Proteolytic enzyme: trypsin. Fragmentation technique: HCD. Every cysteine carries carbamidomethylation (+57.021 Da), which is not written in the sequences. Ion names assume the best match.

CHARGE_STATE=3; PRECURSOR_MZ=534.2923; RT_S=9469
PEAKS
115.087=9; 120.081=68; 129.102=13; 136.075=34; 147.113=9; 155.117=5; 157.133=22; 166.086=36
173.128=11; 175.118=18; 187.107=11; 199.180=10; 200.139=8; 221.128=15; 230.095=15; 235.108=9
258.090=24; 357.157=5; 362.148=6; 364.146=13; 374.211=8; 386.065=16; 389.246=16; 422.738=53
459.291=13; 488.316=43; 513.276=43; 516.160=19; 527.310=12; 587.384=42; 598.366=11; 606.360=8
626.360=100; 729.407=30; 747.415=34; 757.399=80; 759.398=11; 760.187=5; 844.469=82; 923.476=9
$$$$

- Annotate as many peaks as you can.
  175.12 [y1], 389.25 [y3], 488.32 [y4], 587.38 [y5], 747.42 [y6], 374.21 [y6 2+], 844.47 [y7], 422.74 [y7 2+], 513.28 [b4], 626.36 [b5], 757.40 [b6], 729.41 [y6-H2O], 598.37 [a5], 230.10 [PC-CO internal], 258.09 [PC internal], 357.16 [PCV internal]

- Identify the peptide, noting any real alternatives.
  NRLELMPCVVLTR (high, 99%)

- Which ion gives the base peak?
  The peak at m/z 626.360 belongs to b5, i.e. the first 5 residues (NRLEL), charge 1+.

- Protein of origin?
  Msx2-interacting protein (SPEN, Q96T58), residues 870 to 882.

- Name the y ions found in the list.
  y1, y3, y4, y5, y6 and y7.